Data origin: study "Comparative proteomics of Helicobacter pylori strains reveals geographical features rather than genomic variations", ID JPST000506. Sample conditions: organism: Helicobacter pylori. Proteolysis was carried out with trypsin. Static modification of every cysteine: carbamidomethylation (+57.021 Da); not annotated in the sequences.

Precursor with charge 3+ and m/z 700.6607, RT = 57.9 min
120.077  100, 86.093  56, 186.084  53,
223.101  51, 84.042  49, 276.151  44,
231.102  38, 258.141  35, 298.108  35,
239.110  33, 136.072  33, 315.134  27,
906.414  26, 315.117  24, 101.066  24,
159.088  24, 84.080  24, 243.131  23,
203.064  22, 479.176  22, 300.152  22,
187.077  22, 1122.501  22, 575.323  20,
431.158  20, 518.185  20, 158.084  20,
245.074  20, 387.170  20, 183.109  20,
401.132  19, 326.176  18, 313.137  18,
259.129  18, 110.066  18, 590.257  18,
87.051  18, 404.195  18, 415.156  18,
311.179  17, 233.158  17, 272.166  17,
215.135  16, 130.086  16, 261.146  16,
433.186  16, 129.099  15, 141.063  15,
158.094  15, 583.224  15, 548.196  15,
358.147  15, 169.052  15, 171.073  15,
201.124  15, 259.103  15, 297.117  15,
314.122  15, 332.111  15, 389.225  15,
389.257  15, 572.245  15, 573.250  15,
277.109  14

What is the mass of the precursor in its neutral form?
It is 2098.960 Da, since (m/z − 1.00728) × 3 gives that value.

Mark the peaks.
b2 = 186.084, Imm-E-H2O = 84.042, y2 = 276.151, y2-H2O = 258.141, b3-NH3 = 298.108, b3 = 315.134, y7 = 906.414, Imm-K-NH3 = 84.080, y9 = 1122.501, y4 = 575.323, int(DEW) = 431.158, int(SDEW) = 518.185, y2-NH3 = 259.129, b5 = 590.257, int(FQQ) = 404.195, y1-NH3 = 130.086, y1-H2O = 129.099, a2 = 158.094, b3-H2O = 297.117, int(SDE) = 332.111, y3 = 389.225, b5-H2O = 572.245, b5-NH3 = 573.250

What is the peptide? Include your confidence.
NAEFQQFLDTSDEWIEK, 0.99

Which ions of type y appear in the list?
y2, y3, y4, y7 and y9.